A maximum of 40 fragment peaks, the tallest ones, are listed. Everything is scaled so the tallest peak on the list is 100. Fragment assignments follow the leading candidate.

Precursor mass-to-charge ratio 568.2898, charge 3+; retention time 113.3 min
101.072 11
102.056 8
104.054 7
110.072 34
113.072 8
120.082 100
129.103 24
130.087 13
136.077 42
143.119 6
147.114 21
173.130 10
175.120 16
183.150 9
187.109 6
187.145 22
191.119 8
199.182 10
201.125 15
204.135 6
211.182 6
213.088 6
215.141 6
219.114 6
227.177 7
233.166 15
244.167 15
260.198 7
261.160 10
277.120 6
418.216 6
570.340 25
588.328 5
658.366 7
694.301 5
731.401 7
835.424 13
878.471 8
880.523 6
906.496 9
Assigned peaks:
* 147.11 = y1
* 260.20 = y2
* 187.15 = y3++
* 731.40 = y6
* 878.47 = y7
* 129.10 = y1-H2O
* 130.09 = y1-NH3
* 694.30 = b7-H2O
* 143.12 = a2
* 199.18 = IL-CO internal
* 227.18 = IL internal
* 233.17 = IF-CO internal
* 261.16 = IF internal
* 277.12 = FE internal
* 102.06 = E immonium
* 104.05 = M immonium
* 110.07 = H immonium
* 120.08 = F immonium
Top hit: GIHDASMIFENDILK (90%)
Modifications: none | Calculated monoisotopic mass: 1701.8396 Da | Error: +4.7 ppm | Matched intensity: 57% | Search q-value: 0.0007 | Protein: Alpha/beta hydrolase fold-3 domain-containing protein (CAALFM_C503970WA, A0A1D8PNU8) | Protein positions: 448-462 | Species: Candida albicans | Measured neutral mass: 1701.848 Da | Residues whose order the peaks leave open: G1-I8, E10-D12

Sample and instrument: The sample comes from Candida albicans. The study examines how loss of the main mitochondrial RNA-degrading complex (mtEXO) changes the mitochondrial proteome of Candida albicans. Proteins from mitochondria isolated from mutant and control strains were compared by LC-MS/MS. Conditions of this sample: material: isolated mitochondria; extract: FASP trypsin digest. Digestion protease: trypsin. The mass spectrometer used was LTQ Orbitrap Elite, with HCD as the fragmentation method.